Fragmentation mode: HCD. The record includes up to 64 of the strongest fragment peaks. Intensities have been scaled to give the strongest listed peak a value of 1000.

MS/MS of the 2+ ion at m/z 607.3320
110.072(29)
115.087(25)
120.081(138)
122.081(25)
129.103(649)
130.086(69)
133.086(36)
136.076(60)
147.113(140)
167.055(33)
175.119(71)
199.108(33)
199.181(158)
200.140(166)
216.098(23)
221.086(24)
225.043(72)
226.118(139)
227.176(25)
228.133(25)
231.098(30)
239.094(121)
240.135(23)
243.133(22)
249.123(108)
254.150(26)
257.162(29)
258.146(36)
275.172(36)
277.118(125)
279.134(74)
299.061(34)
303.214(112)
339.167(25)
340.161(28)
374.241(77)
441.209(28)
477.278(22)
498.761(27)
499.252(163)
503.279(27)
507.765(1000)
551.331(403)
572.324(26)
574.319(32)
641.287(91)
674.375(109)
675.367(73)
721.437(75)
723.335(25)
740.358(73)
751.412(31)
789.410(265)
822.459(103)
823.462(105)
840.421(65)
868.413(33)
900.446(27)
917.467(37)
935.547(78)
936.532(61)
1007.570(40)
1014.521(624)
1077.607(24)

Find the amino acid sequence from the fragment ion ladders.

The precursor appears at m/z 607.3320 with charge 2+; its neutral mass is 1212.649 Da.

The y series goes from the C-terminus, and its starting value is water plus a proton (19.018):
y1 147.113: +128.095 = K
y2 275.172: +128.059 = Q
y3 374.241: +99.069 = V
y4 503.279: +129.038 = E
y5 574.319: +71.040 = A
y6 675.367: +101.048 = T
y7 789.410: +114.043 = N
y8 917.467: +128.057 = Q
y9 1014.521: +97.054 = P
Going from the last y ion to the whole peptide (MH+): 199.14 = a gap that fits A + K (order open)

For the b series, read from the N-terminus and start from a proton (1.007):
b2 200.140: +199.133 = a gap that fits A + K (order open)
b(n) 840.421: +640.281 = a stretch that the mass alone does not identify
Between the last b ion and the whole peptide (MH+ - H2O): 355.23 = a stretch that the mass alone does not identify

The steps fix <199.133>PQNTAEVQK, where a mass stands for residues that they leave open.

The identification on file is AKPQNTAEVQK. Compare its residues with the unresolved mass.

- AK: calculated 199.132, observed 199.133
Its calculated mass is 1212.646 Da, and the precursor gives 1212.649.

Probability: 99%
Identified fragments: y9++ = 507.77; y1-H2O = 129.10; y9 = 1014.52; y7 = 789.41; b2 = 200.14; y9-NH3++ = 499.25; y1 = 147.11; int PQ = 226.12; int PQNTAE = 641.29; y3 = 374.24; y6 = 675.37; y1-NH3 = 130.09; b8 = 840.42; y8 = 917.47; y2 = 275.17; y2-NH3 = 258.15; y5 = 574.32; y2-H2O = 257.16; int PQNT = 441.21; int PQN = 340.16; y8-NH3 = 900.45; y4 = 503.28; y9-H2O++ = 498.76; int VQ = 228.13; int NT = 216.10